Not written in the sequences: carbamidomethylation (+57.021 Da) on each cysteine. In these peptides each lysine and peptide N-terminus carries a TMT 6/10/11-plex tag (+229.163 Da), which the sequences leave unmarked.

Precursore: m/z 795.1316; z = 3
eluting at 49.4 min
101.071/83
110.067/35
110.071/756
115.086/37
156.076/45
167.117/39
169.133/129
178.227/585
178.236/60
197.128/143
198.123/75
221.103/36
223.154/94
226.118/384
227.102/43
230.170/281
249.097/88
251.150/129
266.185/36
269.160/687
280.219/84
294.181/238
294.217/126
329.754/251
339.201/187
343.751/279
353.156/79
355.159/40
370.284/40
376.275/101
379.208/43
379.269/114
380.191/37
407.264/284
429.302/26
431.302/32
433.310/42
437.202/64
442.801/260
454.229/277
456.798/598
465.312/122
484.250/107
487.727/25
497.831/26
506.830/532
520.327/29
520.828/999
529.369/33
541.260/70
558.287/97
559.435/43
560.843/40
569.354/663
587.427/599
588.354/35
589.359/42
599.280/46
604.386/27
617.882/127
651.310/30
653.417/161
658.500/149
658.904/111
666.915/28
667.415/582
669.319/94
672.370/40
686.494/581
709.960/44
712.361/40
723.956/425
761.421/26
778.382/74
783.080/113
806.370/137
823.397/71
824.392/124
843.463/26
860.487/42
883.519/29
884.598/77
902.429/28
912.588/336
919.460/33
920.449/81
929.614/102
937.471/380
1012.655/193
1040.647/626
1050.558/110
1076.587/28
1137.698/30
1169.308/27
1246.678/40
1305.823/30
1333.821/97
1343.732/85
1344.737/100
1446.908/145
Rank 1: KVPEQPPVLPQLDSQHL (99%)
Mods: only the fixed ones
Elemental formula: C103[13C]8H181N25[15N]2O30
Calculated monoisotopic mass: 2382.3677 Da
Bond coverage: 12 of 16
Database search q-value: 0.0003
Organism: Rattus norvegicus
Observed mass: 2382.373 Da
Order taken from the database: P3-E4, P10-Q11, S14-Q15, H16-L17
Matched peaks: y2 at 269.160 | y4 at 484.250 | y5 at 599.280 | y6 at 712.361 | y8 at 937.471 | y9 at 1050.558 | y11 at 1246.678 | y12 at 1343.732 | y12 2+ at 672.370 | b1 at 587.427 | b1 2+ at 294.217 | b2 at 686.494 | b2 2+ at 343.751 | b4 at 912.588 | b4 2+ at 456.798 | b5 at 1040.647 | b5 2+ at 520.828 | b6 at 1137.698 | b6 2+ at 569.354 | b7 2+ at 617.882 | b8 at 1333.821 | b8 2+ at 667.415 | b9 at 1446.908 | b9 2+ at 723.956 | y2-H2O at 251.150 | y3-H2O at 379.208 | y3-NH3 at 380.191 | y7-NH3 at 823.397 | y8-H2O at 919.460 | y8-NH3 at 920.449 | b6-NH3 2+ at 560.843 | b8-NH3 2+ at 658.904 | a1 at 559.435 | a2 at 658.500 | a4 at 884.598 | a5 at 1012.655 | a8 at 1305.823 | int. VP-CO at 169.133 | int. VP at 197.128 | int. QP-CO at 198.123 | int. QP at 226.118 | int. PE at 227.102 | int. PPV at 294.181 | int. LPQ at 339.201 | int. SQH at 353.156 | int. PEQ at 355.159 | int. PPVL at 407.264 | int. VPEQ at 454.229 | int. PQLDS at 541.260 | int. PQLDSQ at 669.319 | Imm-Q at 101.071 | Imm-H at 110.071 | cleaved tag at 230.170 | y12 iso1 at 1344.737

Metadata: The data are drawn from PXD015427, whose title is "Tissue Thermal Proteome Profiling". The sample originates from Rattus norvegicus. Cleaved with trypsin. Peptides were fragmented with HCD and the spectra were recorded on Q Exactive.